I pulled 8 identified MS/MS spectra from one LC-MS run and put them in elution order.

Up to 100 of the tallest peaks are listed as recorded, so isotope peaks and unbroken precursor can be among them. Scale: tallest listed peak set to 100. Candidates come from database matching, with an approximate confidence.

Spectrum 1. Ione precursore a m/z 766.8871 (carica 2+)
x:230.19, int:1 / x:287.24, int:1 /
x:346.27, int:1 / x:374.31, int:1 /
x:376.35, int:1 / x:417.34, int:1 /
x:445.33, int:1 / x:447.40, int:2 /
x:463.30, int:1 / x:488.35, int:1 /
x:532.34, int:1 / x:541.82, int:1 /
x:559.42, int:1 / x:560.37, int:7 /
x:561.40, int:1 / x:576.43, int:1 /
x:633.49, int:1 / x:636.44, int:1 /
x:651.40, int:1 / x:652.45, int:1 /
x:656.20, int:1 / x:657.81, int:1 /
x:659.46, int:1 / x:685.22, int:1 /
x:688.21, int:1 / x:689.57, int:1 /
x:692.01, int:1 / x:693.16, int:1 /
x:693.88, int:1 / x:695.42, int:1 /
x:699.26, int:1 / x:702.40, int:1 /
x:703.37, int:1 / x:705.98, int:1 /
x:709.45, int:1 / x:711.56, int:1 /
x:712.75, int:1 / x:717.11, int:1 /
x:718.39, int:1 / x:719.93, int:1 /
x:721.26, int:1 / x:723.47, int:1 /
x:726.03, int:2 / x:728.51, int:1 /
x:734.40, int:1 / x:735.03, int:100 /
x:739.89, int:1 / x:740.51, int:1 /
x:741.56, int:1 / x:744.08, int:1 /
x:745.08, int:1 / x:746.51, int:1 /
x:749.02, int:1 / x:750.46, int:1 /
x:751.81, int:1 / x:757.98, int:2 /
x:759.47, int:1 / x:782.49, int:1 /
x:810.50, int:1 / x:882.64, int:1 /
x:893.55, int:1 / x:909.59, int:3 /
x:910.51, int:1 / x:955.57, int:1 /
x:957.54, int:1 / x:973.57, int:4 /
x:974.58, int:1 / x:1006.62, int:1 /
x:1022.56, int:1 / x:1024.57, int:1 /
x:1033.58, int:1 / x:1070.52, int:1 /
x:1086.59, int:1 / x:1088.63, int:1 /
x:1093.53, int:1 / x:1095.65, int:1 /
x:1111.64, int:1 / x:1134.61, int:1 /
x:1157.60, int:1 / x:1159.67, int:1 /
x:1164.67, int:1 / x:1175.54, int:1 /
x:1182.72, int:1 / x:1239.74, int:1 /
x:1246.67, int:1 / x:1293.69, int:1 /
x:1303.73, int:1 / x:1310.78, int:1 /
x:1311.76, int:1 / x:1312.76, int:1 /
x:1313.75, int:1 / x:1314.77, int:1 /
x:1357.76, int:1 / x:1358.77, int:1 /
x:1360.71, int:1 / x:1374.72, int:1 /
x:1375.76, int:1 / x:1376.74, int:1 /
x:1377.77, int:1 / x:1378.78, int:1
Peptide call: [+229.1629]-GSADYSM[+15.9949]EAK[+229.1629]
How sure: highly likely
Peak labels: y2 (447.40); b4 (560.37); b4 iso1 (561.40); precursor-H2O++ (757.98); y6 (973.57); y6 iso1 (974.58)

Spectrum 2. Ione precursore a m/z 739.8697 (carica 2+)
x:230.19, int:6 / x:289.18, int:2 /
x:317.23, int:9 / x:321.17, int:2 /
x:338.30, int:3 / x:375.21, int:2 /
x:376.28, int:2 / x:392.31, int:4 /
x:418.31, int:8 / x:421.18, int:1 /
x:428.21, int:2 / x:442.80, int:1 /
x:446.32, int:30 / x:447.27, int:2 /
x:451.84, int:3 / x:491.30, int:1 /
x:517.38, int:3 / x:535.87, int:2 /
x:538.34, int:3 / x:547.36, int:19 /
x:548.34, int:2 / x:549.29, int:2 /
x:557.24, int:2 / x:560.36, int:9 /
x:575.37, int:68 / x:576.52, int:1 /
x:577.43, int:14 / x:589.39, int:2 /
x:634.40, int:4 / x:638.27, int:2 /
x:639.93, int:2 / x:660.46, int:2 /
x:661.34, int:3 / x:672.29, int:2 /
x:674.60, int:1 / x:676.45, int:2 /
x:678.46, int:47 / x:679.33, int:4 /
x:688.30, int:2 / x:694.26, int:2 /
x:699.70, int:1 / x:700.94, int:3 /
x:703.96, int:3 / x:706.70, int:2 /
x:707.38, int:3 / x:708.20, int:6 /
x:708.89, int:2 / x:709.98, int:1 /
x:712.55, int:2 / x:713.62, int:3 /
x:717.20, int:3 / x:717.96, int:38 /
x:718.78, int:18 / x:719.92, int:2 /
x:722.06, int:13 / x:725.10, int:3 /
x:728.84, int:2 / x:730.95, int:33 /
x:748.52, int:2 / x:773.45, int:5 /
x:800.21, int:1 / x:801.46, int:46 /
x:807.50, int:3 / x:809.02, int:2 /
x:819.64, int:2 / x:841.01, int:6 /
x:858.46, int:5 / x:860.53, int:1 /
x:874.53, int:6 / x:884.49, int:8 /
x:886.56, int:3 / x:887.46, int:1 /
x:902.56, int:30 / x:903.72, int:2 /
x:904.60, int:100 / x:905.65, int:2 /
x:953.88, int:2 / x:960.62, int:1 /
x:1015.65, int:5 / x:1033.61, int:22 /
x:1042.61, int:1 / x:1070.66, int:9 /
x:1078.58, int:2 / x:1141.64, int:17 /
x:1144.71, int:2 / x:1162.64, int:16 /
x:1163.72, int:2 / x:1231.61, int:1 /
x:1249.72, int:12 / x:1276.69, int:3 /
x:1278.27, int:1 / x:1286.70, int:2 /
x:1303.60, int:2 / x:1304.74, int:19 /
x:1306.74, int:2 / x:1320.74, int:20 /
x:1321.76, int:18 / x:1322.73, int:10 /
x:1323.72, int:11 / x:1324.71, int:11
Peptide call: [+229.1629]-SEEPETPAAYR
How sure: almost certain
Peak labels: b1 (317.23); y2-NH3 (321.17); y2 (338.30); y3-NH3 (392.31); a2 (418.31); b2 (446.32); b2 iso1 (447.27); y9++ (517.38); a3 (547.36); y5-NH3 (560.36); b3 (575.37); b3 iso1 (576.52); y5 (577.43); y6-NH3 (661.34); y6 (678.46); y6 iso1 (679.33); precursor-H2O++ (730.95); a5 (773.45); b5 (801.46); y7 (807.50); a6 (874.53); b6-H2O (884.49); y8-H2O (886.56); y8-H2O iso1 (887.46); b6 (902.56); b6 iso1 (903.72); y8 (904.60); y8 iso1 (905.65); y9-H2O (1015.65); y9 (1033.61); b8 (1070.66); b9 (1141.64); y10 (1162.64); y10 iso1 (1163.72); a10 (1276.69); b10 (1304.74)

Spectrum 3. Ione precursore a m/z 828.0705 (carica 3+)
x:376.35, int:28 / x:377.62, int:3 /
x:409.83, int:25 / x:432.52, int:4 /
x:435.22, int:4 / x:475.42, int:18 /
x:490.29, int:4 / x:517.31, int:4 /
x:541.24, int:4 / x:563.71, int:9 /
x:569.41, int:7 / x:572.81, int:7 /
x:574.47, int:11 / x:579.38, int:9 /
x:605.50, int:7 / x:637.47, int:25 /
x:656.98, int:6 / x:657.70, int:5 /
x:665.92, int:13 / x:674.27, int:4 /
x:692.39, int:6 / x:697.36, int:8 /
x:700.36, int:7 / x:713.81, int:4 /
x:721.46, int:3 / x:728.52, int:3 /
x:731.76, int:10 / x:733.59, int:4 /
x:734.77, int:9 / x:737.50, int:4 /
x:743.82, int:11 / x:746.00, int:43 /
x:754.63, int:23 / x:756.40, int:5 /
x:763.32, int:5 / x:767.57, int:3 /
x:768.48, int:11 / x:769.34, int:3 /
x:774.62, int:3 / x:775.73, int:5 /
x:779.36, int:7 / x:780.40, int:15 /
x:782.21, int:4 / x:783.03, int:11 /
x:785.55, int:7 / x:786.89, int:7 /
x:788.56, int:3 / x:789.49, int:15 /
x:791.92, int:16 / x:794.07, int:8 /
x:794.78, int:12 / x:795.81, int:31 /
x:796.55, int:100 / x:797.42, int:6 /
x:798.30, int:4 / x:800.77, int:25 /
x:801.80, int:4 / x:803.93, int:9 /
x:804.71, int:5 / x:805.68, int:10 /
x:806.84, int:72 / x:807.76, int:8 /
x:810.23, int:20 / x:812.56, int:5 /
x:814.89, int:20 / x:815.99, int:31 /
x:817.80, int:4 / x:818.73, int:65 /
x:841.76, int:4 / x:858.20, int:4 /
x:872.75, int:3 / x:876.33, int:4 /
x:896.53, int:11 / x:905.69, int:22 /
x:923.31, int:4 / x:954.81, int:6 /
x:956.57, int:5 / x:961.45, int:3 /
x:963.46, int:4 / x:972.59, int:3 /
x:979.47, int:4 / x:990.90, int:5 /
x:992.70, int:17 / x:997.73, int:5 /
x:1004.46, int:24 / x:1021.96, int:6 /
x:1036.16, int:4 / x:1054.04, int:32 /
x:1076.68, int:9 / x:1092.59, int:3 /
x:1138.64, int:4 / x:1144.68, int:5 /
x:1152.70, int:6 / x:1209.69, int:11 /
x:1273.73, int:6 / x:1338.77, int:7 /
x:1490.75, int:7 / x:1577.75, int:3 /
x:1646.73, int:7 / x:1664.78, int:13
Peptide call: [+229.1629]-AMHQAQTM[+15.9949]EGC[+57.0215]SSPM[+15.9949]VVK[+229.1629]
How sure: almost certain
Peak labels: y1 (376.35); y5++ (409.83); y2 (475.42); b3 (569.41); b8++ (572.81); y3 (574.47); y9++ (605.50); b9++ (637.47); b10++ (665.92); b4 (697.36); y4 (721.46); y11++ (743.82); b11++ (746.00); b5 (768.48); b5 iso1 (769.34); b12-H2O++ (780.40); b12++ (789.49); y12++ (794.07); y5 (818.73); y13++ (858.20); b6 (896.53); y6 (905.69); y7 (992.70); b16++ (1004.46); b17++ (1054.04); b8 (1144.68); y8 (1152.70); y9 (1209.69); b9 (1273.73); y10 (1338.77); b11 (1490.75); b12 (1577.75); b13-H2O (1646.73); b13 (1664.78)

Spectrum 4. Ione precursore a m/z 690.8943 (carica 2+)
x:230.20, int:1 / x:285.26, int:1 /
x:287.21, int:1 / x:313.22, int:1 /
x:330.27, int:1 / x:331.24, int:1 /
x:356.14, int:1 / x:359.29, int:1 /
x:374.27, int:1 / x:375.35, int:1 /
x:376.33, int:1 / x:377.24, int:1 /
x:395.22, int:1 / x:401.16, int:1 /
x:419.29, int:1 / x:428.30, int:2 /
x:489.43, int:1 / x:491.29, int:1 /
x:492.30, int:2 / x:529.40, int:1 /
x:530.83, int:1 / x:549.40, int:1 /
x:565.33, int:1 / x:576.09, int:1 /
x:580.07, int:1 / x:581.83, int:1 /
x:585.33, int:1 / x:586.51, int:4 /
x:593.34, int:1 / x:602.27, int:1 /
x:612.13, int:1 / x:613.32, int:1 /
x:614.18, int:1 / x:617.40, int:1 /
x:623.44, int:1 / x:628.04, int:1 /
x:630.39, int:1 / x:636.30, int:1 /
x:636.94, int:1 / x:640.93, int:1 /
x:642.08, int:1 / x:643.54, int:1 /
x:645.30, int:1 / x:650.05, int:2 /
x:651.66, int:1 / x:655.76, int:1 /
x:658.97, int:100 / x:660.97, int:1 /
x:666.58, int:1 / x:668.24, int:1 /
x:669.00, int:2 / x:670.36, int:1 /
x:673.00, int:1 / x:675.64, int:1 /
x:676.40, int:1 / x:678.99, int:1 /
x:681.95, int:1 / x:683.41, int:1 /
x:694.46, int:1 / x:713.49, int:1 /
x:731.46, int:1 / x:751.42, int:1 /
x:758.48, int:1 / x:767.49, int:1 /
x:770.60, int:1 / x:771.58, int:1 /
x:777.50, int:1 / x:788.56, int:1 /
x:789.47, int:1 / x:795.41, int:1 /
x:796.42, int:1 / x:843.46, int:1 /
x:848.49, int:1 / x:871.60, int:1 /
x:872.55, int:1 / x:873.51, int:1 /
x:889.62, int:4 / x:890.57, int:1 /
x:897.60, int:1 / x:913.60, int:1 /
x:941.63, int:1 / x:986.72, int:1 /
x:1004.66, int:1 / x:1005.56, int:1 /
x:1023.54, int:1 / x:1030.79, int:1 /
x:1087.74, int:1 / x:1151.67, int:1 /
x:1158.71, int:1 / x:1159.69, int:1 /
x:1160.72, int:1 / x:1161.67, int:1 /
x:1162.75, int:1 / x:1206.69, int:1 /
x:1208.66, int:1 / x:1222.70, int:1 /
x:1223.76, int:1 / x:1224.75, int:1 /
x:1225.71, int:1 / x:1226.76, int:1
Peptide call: [+229.1629]-M[+15.9949]DTTTPLK[+229.1629]
How sure: highly likely
Peak labels: y3 (586.51); y6 (889.62); y6 iso1 (890.57)

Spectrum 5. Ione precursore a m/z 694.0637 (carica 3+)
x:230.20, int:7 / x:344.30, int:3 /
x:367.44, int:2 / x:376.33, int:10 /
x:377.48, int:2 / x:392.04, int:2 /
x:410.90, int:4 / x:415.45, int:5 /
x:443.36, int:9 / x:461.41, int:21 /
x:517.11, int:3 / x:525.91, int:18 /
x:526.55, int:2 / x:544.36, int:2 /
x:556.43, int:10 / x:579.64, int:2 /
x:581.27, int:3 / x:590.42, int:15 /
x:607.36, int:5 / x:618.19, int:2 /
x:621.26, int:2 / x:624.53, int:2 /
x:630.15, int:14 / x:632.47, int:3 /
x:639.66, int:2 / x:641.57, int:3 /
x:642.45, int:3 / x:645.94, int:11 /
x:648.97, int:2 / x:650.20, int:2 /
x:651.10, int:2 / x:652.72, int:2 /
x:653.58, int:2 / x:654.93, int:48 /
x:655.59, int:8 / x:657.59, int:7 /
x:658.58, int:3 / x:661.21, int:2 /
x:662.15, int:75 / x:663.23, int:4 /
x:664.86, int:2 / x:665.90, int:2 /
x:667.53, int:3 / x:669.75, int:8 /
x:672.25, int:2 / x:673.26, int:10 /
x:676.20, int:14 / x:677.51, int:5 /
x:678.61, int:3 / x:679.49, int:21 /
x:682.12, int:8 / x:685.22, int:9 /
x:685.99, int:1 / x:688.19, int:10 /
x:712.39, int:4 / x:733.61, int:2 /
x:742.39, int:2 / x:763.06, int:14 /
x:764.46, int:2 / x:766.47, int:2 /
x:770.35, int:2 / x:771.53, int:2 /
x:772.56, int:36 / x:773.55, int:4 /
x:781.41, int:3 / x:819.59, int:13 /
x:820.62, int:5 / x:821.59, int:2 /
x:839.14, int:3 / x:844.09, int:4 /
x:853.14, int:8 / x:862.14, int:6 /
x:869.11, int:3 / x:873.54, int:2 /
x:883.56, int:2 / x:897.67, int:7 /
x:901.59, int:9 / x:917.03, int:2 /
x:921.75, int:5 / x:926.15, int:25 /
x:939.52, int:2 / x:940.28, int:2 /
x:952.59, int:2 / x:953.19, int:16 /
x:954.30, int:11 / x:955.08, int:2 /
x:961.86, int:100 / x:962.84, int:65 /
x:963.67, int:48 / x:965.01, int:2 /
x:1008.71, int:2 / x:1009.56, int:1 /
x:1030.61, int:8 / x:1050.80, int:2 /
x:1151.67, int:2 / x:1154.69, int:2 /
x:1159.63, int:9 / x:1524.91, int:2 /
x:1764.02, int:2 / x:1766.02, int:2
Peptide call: [+229.1629]-GGVITDEEETSK[+229.1629]K[+229.1629]
How sure: almost certain
Peak labels: b2 (344.30); y1 (376.33); y1 iso1 (377.48); y3++ (410.90); a3 (415.45); b3 (443.36); y4++ (461.41); y5++ (525.91); b4 (556.43); y6++ (590.42); y7-H2O++ (645.94); y7++ (654.93); b5 (657.59); b5 iso1 (658.58); precursor-H2O+++ (688.19); y8++ (712.39); y2 (733.61); y9++ (763.06); b6 (772.56); b6 iso1 (773.55); y10++ (819.59); b12-H2O++ (844.09); b12++ (853.14); y11++ (869.11); y12++ (897.67); b7 (901.59); y4 (921.75); b8 (1030.61); y5 (1050.80); b9 (1159.63); y9 (1524.91)

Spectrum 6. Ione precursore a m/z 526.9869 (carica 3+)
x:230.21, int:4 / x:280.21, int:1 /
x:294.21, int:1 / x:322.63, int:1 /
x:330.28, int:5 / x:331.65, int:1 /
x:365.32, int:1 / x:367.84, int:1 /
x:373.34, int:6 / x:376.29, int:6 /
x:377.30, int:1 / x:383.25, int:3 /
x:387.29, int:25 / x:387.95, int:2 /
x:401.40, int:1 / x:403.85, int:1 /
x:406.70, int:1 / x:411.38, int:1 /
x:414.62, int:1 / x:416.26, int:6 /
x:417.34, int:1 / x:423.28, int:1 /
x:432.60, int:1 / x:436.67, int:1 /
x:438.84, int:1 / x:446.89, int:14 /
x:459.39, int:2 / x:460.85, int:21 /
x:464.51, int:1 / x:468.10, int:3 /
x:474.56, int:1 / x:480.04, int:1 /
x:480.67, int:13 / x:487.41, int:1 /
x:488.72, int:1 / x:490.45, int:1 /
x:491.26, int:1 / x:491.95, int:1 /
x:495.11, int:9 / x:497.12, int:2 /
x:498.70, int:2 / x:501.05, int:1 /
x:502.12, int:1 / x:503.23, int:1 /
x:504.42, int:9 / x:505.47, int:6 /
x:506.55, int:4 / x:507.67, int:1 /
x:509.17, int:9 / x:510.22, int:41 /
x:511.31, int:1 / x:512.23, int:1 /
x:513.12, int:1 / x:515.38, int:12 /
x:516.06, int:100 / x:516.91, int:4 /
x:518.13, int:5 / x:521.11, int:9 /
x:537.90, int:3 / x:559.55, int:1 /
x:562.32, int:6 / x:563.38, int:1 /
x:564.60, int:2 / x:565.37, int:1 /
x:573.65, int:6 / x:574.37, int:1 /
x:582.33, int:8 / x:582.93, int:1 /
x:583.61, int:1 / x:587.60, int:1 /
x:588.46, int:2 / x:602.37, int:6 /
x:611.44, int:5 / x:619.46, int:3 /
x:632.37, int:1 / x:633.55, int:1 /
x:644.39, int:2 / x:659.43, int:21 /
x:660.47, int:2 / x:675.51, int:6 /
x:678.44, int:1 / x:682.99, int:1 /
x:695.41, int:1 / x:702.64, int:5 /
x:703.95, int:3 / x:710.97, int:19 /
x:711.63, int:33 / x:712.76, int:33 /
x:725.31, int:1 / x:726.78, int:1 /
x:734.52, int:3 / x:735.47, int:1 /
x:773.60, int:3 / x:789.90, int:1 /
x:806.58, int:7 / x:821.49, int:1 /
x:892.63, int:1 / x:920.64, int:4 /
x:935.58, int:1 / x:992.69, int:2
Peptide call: [+229.1629]-K[+229.1629]GEFPGEK[+229.1629]
How sure: almost certain
Peak labels: y4++ (330.28); y1 (376.29); y1 iso1 (377.30); b3++ (387.29); y6-H2O++ (459.39); b4++ (460.85); b5++ (509.17); precursor-H2O+++ (521.11); b6++ (537.90); y3 (562.32); y3 iso1 (563.38); b7++ (602.37); b2 (644.39); y4 (659.43); y4 iso1 (660.47); b3 (773.60); y5 (806.58); b4 (920.64)

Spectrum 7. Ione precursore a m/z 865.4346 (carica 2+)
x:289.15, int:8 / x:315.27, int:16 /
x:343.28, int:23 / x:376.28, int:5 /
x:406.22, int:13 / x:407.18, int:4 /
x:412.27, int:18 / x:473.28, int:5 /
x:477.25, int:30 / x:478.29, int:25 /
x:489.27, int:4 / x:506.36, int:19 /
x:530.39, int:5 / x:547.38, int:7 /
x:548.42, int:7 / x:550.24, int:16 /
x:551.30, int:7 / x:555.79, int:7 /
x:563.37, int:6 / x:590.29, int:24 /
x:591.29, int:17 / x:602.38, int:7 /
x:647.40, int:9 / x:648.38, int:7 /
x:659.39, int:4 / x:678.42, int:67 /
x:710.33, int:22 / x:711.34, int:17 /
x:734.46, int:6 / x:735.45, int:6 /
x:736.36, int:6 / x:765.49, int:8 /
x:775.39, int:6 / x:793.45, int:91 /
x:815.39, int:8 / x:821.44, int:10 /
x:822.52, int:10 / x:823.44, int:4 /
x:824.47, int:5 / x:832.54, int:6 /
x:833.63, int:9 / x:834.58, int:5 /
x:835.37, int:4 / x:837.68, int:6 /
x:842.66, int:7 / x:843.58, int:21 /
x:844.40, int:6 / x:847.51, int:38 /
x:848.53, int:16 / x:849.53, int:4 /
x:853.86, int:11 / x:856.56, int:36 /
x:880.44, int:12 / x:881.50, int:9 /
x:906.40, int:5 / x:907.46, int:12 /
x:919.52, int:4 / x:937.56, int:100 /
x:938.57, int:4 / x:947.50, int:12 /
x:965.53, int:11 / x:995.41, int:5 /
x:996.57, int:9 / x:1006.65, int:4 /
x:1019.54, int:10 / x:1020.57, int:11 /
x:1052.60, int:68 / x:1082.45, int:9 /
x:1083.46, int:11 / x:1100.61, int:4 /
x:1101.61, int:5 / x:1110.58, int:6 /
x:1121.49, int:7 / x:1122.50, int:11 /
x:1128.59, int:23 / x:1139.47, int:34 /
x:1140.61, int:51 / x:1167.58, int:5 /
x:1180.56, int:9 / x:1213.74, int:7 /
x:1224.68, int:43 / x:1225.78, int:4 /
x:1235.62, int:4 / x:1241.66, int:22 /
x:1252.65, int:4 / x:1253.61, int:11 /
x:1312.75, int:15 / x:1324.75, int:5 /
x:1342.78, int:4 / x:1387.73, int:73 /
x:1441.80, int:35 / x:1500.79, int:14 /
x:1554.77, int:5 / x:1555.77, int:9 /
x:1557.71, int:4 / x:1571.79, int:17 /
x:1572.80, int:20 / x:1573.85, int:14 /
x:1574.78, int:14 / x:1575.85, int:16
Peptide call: [+229.1629]-LYGDDATYLAEGGR
How sure: almost certain
Peak labels: y3 (289.15); a1 (315.27); b1 (343.28); y5 (489.27); b2 (506.36); b3 (563.37); y6 (602.38); b4 (678.42); y7 (765.49); b5-H2O (775.39); b5 (793.45); precursor-H2O++ (856.56); y9-H2O (919.52); y9 (937.56); y9 iso1 (938.57); b7-H2O (947.50); b7 (965.53); y10 (1052.60); a8 (1100.61); b8-H2O (1110.58); b8 (1128.59); y11 (1167.58); a9 (1213.74); y12 (1224.68); y12 iso1 (1225.78); b9 (1241.66); b10 (1312.75); y13 (1387.73); b11 (1441.80); b13 (1555.77)

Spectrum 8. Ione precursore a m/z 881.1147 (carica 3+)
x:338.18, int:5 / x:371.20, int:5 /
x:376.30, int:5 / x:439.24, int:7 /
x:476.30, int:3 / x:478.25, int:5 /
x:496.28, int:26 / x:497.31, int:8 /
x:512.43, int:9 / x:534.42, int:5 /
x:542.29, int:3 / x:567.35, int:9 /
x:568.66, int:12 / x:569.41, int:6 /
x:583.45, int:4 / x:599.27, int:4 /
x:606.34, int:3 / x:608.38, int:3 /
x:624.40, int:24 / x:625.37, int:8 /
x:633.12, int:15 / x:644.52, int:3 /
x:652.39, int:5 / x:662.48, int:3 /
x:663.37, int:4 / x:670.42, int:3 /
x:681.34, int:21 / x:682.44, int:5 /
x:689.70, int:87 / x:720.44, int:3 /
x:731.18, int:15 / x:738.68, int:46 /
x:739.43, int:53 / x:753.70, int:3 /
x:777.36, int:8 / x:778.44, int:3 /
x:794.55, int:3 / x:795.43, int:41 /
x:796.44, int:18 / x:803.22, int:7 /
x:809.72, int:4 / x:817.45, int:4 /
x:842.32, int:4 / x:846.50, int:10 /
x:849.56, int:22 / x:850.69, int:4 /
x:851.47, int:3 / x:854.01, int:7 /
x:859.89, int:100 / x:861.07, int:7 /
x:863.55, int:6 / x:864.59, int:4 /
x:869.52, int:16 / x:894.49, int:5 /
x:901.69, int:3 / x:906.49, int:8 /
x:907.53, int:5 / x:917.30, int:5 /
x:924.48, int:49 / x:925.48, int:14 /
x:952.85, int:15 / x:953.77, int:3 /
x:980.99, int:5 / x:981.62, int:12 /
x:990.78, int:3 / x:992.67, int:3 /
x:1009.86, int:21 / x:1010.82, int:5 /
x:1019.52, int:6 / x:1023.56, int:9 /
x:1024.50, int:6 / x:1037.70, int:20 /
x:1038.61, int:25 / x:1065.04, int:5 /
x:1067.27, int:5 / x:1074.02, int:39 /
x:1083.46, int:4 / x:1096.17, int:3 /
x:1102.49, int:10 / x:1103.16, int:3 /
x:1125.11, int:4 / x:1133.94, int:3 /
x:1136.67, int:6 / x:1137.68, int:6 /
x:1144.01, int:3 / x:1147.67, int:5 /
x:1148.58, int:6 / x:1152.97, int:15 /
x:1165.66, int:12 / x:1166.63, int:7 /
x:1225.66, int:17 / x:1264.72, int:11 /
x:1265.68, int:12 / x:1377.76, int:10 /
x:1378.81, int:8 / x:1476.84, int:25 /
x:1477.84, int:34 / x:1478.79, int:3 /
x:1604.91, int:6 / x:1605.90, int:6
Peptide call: [+229.1629]-AFC[+57.0215]TGQELQLVQLEGGGGAGTYR
How sure: almost certain
Peak labels: y2 (338.18); y3 (439.24); y4-H2O (478.25); y4 (496.28); y4 iso1 (497.31); b7++ (512.43); y5 (567.35); y12++ (583.45); y6-H2O (606.34); b3 (608.38); y6 (624.40); y6 iso1 (625.37); y13++ (633.12); y7-H2O (663.37); y7 (681.34); y7 iso1 (682.44); y14++ (689.70); y8-H2O (720.44); b11++ (738.68); y9 (795.43); y9 iso1 (796.44); b13++ (859.89); b6 (894.49); y10-H2O (906.49); y10 (924.48); y10 iso1 (925.48); b15++ (952.85); b17++ (1009.86); y11-H2O (1019.52); b7 (1023.56); b7 iso1 (1024.50); y11 (1037.70); b19++ (1074.02); b20++ (1102.49); b8 (1136.67); y12-NH3 (1148.58); b21++ (1152.97); y12 (1165.66); y12 iso1 (1166.63); y13 or b9 (1264.72); b10 or y14 (1377.76); b11 (1476.84); b12 (1604.91); b12 iso1 (1605.90)

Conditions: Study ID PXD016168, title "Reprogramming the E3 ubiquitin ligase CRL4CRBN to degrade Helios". The sample is from Homo sapiens. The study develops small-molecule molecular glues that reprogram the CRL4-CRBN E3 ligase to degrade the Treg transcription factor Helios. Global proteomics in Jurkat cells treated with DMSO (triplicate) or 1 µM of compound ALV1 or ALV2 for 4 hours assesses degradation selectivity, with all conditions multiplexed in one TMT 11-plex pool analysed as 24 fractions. Experimental condition: run type: fraction series; strain: Jurkat; material: cells; health: T-cell acute lymphoblastic leukemia cell line; time: 4 hours; tmt channels: vehicle (DMSO) x3, ALV1 1 µM, ALV2 1 µM; fraction: 13. Proteins were cut into peptides with trypsin. The measurements used Orbitrap Fusion Lumos as the mass spectrometer and CID for fragmentation. Low-resolution MS/MS; allow 0.5 m/z on fragment masses.